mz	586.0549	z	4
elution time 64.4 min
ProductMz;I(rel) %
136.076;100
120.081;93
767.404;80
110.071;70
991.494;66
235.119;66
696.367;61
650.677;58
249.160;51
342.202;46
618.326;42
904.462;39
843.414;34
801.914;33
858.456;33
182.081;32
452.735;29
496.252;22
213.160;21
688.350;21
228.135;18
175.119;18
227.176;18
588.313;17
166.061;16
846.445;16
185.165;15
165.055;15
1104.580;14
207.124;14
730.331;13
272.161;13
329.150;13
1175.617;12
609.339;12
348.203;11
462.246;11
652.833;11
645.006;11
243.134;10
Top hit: IYDPHINIAEAISHASYTVAR
Estimated confidence: 99%
PTMs: none
Elemental formula: C105H161N29O32
Theoretical neutral mass: 2340.1862 Da
Precursor error: +1.8 ppm
Explained intensity: 72%
Observed mass: 2340.190 Da
Interpreted peaks: 110.071 is imm. H, 136.076 is imm. Y, 175.119 is y1+, 207.124 is int PH-CO, 228.135 is int IN, 235.119 is int PH, 249.160 is a2+, 272.161 is int AIS, 348.203 is int PHI, 452.735 is y8++, 462.246 is int PHIN, 496.252 is y9++, 588.313 is y11++, 609.339 is y5+, 618.326 is y17+++, 650.677 is y18+++, 652.833 is y12++, 688.350 is y13++, 696.367 is y6+, 767.404 is y7+, 801.914 is y15++, 858.456 is y16++, 904.462 is y8+, 991.494 is y9+, 1104.580 is y10+, 1175.617 is y11+

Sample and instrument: The peptides result from digestion with trypsin. Peptides were fragmented with HCD and the spectra were recorded on Orbitrap Exploris 480.